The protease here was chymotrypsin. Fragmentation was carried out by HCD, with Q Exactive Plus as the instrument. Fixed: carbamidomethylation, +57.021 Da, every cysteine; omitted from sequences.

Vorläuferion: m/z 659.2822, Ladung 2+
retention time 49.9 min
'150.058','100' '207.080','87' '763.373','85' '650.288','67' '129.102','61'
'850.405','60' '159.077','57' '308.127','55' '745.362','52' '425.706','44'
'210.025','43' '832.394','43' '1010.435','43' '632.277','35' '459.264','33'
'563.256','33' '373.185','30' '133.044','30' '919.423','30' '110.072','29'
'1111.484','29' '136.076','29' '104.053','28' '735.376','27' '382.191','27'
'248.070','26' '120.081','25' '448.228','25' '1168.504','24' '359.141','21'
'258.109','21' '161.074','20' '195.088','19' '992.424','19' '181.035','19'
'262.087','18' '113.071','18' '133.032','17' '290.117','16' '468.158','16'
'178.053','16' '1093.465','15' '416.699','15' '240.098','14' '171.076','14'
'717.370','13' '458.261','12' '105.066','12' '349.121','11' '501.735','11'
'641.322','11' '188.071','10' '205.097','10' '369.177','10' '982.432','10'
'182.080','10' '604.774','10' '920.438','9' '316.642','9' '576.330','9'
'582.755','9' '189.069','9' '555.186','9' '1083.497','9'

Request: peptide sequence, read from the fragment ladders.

With a charge of 2+, the precursor at m/z 659.2822 amounts to 1316.550 Da as a neutral molecule.

y ions read from the C-terminal end; the starting point is water plus a proton (19.018):
y1 150.058: +131.040 = M
y2 207.080: +57.022 = G
y3 308.127: +101.047 = T
y4 468.158: +160.031 = C(+57.02)
y5 555.186: +87.028 = S
From the last y ion up to MH+: 762.37 = residues not identified by this step

With a proton (1.007) as the starting point, the b ladder from the N-terminus reads:
b2 195.088: +194.081 = a gap (could be G + H, in either order)
b? 448.228: +253.140 = a gap (could be P + R, in either order)
b? 563.256: +115.028 = D
b? 650.288: +87.032 = S
b? 763.373: +113.085 = L/I
b? 850.405: +87.032 = S
b? 1010.435: +160.030 = C(+57.02)
b? 1111.484: +101.049 = T
b? 1168.504: +57.020 = G
Mass difference, last b ion to MH+ minus H2O: 131.04 = M

These singly charged ions give only part of the sequence: [194.081 Da][253.140 Da]DSLSCTGM. I and L are not distinguished.

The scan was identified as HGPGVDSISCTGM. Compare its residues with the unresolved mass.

194.081: HG, 194.080 by calculation
253.140: PGV, 253.143 by calculation
Peptide mass: 1316.549 Da (calculated).

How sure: near certain, 99%
Peak labels: imm M at 104.053; imm H at 110.072; imm C(cam) at 133.044; y1 at 150.058; int. TG at 159.077; y2-H2O at 189.069; b2 at 195.088; y2 at 207.080; int. SC at 248.070; int. CT at 262.087; y3-H2O at 290.117; y3 at 308.127; b7-H2O(2+) at 316.642; int. PGVD at 369.177; b8-H2O(2+) at 373.185; b8(2+) at 382.191; b9-H2O(2+) at 416.699; b9(2+) at 425.706; b5 at 448.228; y4 at 468.158; y5 at 555.186; b6 at 563.256; b7-H2O at 632.277; b7 at 650.288; a8 at 735.376; b8-H2O at 745.362; b8 at 763.373; b9-H2O at 832.394; b9 at 850.405; b10-H2O at 992.424; b10 at 1010.435; b11-H2O at 1093.465; b11 at 1111.484; b12 at 1168.504